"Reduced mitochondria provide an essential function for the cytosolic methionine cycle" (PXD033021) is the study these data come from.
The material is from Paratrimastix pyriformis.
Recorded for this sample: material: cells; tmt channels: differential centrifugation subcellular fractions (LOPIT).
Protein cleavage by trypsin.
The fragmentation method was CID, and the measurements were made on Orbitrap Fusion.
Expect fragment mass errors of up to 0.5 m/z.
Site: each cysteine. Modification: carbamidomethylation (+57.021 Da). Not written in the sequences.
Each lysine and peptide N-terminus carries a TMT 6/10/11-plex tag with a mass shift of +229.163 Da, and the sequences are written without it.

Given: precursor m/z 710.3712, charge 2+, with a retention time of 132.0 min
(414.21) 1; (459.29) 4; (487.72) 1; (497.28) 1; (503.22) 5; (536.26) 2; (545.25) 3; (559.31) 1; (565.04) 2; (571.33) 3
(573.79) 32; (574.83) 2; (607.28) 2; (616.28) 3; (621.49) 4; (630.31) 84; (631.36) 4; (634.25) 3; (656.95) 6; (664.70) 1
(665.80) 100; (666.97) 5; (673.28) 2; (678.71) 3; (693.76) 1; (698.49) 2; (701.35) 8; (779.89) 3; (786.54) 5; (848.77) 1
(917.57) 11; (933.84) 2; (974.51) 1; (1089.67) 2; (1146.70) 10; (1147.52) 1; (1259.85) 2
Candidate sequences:
1. ESLNLMGDGLAA - 0.90
Mods: only the fixed ones | Theoretical neutral mass: 1418.7278 Da | Backbone bonds with an ion: 4 of 11 | Taxon: Paratrimastix pyriformis | Peptide ends: one end was not made by the enzyme
Peak annotations:
- y6, 503.22
- y7, 634.25
- b5, 786.54
- b6, 917.57
- b8, 1089.67
- b9, 1146.70
- y7-H2O, 616.28
- prec-H2O++, 701.35
- b9 isotope, 1147.52